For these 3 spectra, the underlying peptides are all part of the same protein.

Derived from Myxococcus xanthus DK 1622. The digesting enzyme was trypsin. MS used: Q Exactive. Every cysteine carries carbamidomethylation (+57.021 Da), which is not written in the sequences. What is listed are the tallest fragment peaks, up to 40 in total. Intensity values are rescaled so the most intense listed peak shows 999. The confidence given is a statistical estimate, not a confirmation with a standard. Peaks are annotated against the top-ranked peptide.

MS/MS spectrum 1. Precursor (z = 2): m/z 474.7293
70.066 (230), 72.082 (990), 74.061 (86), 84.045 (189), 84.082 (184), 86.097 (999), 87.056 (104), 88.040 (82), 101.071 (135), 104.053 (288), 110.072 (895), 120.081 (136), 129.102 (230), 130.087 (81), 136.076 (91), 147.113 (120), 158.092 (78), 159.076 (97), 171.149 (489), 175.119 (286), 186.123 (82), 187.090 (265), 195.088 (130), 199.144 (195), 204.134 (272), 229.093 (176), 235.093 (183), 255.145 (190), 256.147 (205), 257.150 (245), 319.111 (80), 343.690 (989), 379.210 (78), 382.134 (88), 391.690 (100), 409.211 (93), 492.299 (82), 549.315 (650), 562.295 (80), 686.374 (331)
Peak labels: [(175.12, "y1 +R"), (379.21, "y3 +GF"), (549.32, "y5 +GL"), (686.37, "y6 +H"), (343.69, "y6^2"), (409.21, "y7^2 +M"), (158.09, "y1-NH3"), (382.13, "b3-H2O"), (235.09, "a2"), (195.09, "int. HG"), (86.10, "immonium L/I"), (104.05, "immonium M"), (110.07, "immonium H"), (120.08, "immonium F")]
Candidates:
#1 MMHGLGFR (0.99)

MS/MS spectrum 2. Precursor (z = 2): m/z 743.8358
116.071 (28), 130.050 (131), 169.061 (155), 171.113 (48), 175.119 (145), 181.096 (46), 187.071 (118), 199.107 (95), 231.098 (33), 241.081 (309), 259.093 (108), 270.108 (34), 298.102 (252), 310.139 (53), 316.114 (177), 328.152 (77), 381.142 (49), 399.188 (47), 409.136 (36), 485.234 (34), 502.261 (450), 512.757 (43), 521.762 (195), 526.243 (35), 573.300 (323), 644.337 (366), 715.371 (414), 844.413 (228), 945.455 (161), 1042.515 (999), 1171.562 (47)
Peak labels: [(175.12, "y1 +R"), (502.26, "y4 +PTE"), (573.30, "y5 +A"), (644.34, "y6 +A"), (715.37, "y7 +A"), (844.41, "y8 +E"), (945.46, "y9 +T"), (1042.52, "y10 +P"), (521.76, "y10^2"), (1171.56, "y11 +E"), (187.07, "b2 +EG"), (316.11, "b3 +E"), (485.23, "y4-NH3"), (512.76, "y10-H2O^2"), (169.06, "b2-H2O"), (298.10, "b3-H2O"), (171.11, "int. PT-CO"), (181.10, "int. PT-H2O"), (199.11, "int. PT"), (231.10, "int. TE"), (241.08, "int. EE-H2O"), (259.09, "int. EE"), (310.14, "int. EPT-H2O"), (328.15, "int. EPT"), (399.19, "int. PTEA")]
Candidates:
#1 EGEEPTEAAAPTER (0.99)

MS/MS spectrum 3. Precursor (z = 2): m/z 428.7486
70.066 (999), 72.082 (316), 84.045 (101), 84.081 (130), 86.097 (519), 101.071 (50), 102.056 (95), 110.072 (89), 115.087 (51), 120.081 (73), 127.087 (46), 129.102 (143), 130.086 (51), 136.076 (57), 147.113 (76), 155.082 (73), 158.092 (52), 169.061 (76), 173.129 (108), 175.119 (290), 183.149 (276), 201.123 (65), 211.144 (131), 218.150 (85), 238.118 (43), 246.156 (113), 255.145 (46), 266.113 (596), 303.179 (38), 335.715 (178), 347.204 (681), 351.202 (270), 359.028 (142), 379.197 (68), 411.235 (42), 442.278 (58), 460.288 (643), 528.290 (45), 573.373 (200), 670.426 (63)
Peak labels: [(175.12, "y1 +R"), (246.16, "y2 +A"), (347.20, "y3 +T"), (460.29, "y4 +L"), (573.37, "y5 +L"), (670.43, "y6 +P"), (335.72, "y6^2"), (158.09, "y1-NH3"), (442.28, "y4-H2O"), (169.06, "b2-H2O"), (266.11, "b3-H2O"), (379.20, "b4-H2O"), (102.06, "a1"), (127.09, "int. GP-CO"), (155.08, "int. GP"), (183.15, "int. PL-CO"), (211.14, "int. PL"), (70.07, "immonium P"), (84.05, "immonium E-H2O"), (86.10, "immonium L/I")]
Candidates:
#1 EGPLLTAR (0.99)

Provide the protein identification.
HTH HARE-type domain-containing protein (MXAN_4155, Q1D4U3).

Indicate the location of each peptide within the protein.
MMHGLGFR (298-305), EGPLLTAR (315-322), EGEEPTEAAAPTER (445-458).

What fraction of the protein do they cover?
Out of 807 residues, 30; that is 4%.